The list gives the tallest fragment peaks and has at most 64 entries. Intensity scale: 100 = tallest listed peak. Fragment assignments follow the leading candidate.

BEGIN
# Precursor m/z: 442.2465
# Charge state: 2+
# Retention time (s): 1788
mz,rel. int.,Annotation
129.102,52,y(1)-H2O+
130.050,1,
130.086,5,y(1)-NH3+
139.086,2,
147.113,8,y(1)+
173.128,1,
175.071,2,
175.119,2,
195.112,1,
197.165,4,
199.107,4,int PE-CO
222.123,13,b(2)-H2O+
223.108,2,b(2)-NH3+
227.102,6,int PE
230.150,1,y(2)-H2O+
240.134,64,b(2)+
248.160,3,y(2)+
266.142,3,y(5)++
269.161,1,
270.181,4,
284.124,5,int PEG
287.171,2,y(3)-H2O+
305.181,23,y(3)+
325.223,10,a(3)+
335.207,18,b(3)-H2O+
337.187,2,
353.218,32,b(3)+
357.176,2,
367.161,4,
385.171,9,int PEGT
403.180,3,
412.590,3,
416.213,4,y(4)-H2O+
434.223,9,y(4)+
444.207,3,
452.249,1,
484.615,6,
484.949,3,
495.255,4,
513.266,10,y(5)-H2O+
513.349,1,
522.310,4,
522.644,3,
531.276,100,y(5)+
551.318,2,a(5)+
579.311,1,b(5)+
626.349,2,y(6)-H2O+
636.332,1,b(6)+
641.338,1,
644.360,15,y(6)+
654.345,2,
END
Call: [Gln->pyro-Glu]-QKIPEGTK, very high
Modifications: cyclisation to pyroglutamate on the N-terminus
Formula: C39H66N10O13
Calculated monoisotopic mass: 882.4811 Da
Mass error: -3.0 ppm
Bonds covered: 6 of 7
Observed mass: 882.478 Da
Stretches of unproven order: Q1-K2

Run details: Sample organism: Marchantia polymorpha. The digestion used trypsin. The mass spectrometer used was Orbitrap Exploris 480, with HCD as the fragmentation method.